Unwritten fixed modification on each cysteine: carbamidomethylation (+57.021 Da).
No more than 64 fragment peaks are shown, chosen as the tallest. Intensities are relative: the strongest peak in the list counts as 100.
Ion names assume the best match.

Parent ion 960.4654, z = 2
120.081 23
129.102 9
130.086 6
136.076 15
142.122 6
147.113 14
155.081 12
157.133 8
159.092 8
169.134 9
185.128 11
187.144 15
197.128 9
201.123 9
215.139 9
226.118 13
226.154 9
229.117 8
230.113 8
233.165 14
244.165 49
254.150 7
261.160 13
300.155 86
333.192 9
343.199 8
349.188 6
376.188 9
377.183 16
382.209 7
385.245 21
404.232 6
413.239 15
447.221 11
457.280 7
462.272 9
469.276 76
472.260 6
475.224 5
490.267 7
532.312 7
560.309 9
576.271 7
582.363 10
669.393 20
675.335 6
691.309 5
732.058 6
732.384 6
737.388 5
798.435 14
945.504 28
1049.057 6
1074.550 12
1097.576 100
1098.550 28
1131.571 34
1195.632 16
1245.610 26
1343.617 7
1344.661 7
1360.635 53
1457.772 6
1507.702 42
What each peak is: 147.11 = y1, 244.17 = y2, 469.28 = y4, 582.36 = y5, 669.39 = y6, 798.44 = y7, 945.50 = y8, 1074.55 = y9, 1131.57 = y10, 1245.61 = y11, 1360.64 = y12, 1507.70 = y13, 185.13 = b2, 300.16 = b3, 413.24 = b4, 560.31 = b5, 675.34 = b6, 129.10 = y1-H2O, 130.09 = y1-NH3, 226.15 = y2-H2O, 1343.62 = y12-NH3, 157.13 = a2, 385.25 = a4, 532.31 = a5, 201.12 = internal SL, 226.12 = internal PQ, 229.12 = internal DL, 233.17 = internal LF-CO, 261.16 = internal LF, 376.19 = internal DLF, 447.22 = internal ADLF, 120.08 = F immonium
Rank 1: LADLFDNGEFESLPQPK - fairly high
Mods: none; Elemental formula: C87H130N20O29; Calculated monoisotopic mass: 1918.9313 Da; Mass error: -7.8 ppm; Explained intensity: 64%; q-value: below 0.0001

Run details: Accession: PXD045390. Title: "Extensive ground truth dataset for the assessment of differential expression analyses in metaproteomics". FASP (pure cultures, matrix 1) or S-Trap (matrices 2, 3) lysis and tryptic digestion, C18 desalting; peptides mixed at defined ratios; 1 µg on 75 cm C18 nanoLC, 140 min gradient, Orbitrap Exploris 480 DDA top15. Digestion of the proteins employed trypsin. The instrument was Orbitrap Exploris 480, and the fragmentation method was HCD.